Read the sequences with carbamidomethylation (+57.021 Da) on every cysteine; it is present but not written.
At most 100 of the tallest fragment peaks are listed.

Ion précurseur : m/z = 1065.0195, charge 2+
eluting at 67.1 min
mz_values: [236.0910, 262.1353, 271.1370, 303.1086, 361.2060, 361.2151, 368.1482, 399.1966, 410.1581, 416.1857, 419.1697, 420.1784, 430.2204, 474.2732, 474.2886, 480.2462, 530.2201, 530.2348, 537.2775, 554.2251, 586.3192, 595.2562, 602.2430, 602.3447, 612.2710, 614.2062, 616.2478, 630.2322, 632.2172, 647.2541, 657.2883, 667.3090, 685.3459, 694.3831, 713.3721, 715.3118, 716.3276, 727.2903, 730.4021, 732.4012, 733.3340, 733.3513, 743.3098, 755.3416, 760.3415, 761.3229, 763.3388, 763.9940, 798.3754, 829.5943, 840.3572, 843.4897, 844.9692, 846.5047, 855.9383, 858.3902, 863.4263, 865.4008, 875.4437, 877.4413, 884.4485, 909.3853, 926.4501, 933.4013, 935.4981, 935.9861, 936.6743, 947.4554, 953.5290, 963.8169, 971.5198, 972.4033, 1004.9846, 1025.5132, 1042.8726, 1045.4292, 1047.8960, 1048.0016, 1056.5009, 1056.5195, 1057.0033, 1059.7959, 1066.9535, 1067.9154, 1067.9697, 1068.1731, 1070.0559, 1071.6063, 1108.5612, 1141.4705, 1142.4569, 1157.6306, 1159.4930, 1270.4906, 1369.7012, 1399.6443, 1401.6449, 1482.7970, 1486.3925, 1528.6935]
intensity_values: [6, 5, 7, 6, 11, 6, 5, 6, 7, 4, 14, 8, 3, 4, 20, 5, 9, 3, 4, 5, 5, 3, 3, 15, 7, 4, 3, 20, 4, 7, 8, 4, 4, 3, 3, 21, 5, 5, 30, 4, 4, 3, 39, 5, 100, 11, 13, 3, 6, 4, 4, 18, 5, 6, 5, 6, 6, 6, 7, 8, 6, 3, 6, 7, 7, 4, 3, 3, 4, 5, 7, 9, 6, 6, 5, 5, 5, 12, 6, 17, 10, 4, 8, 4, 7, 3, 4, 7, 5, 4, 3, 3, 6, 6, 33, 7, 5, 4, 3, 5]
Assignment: MMVGNNLPDWQLQQLVDK
Reliability: 99%
Modified residues: none; Calculated monoisotopic mass: 2128.0445 Da; Intensity explained: 50%; Order not shown by the fragments: M1-V3, P8-D9, W10-Q11, D17-K18
Interpreted peaks: 760.3415: b(7) | 743.3098: b(7)-NH3 | 1369.7012: y(11) | 730.4021: y(6) | 630.2322: b(6)-NH3 | 474.2886: y(4) | 843.4897: y(7) | 1056.5195: prec-NH3 2+ | 602.3447: y(5) | 419.1697: b(4) | 361.2060: y(3) | 972.4033: b(9) | 647.2541: b(6) | 271.1370: int(VGN) | 875.4437: y(15)-H2O 2+ | 1399.6443: b(12) | 399.1966: int(GNNL) | 884.4485: y(15) 2+ | 855.9383: y(14) 2+ | 262.1353: y(2) | 685.3459: y(11) 2+ | 953.5290: y(8)-H2O | 1141.4705: b(10)-NH3 | 1482.7970: y(12) | 840.3572: b(8)-NH3 | 713.3721: y(6)-NH3 | 1157.6306: y(9)

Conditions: Sample details: organism: Macaca fascicularis; material: sperm. Proteolysis was carried out with trypsin. Tandem mass spectra were obtained on timsTOF Pro.